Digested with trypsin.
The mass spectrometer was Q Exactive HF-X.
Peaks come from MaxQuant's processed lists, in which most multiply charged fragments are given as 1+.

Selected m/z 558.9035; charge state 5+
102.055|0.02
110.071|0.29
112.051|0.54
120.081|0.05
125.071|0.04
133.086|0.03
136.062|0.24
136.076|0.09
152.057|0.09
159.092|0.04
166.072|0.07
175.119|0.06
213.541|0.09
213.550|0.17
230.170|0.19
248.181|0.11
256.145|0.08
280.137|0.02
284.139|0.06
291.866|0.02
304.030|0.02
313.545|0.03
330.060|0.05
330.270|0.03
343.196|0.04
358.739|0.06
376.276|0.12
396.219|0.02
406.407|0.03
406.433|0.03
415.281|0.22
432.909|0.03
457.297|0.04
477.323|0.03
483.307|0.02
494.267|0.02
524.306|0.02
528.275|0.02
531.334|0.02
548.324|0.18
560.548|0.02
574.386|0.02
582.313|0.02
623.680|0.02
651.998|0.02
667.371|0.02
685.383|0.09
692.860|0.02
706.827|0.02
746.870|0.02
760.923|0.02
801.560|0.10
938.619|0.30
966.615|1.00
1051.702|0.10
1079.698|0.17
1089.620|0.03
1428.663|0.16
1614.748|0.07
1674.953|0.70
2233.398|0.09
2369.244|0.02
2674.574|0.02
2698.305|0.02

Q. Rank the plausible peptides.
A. [TMT6plex]-EK[TMT6plex]LHIPWGDNSNQQHGDK[TMT6plex] [confident, 99%]

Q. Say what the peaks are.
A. 102.055 (imm. E), 110.071 (imm. H), 159.092 (imm. W), 230.170 (whole tag), 256.145 (internal-PW-CO), 284.139 (internal-PW), 343.196 (y4^2+), 358.739 (b2^2+), 376.276 (y1), 415.281 (b3^2+), 528.275 (y7^2+), 548.324 (y3), 667.371 (y4-H2O), 685.383 (y4), 801.560 (a3), 938.619 (a4), 966.615 (b4), 1051.702 (a5), 1079.698 (b5), 1428.663 (y11), 1614.748 (y12)

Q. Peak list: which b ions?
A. b2, b3, b4 and b5.

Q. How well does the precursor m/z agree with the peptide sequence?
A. The expected m/z is 558.9036, making the error -0.2 ppm.

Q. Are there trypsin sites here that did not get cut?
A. 1 missed, following K2.

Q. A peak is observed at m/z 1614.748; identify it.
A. The peak at m/z 1614.748 is the ion y12, which here means the last 12 residues (WGDNSNQQHGDK), charge 1+.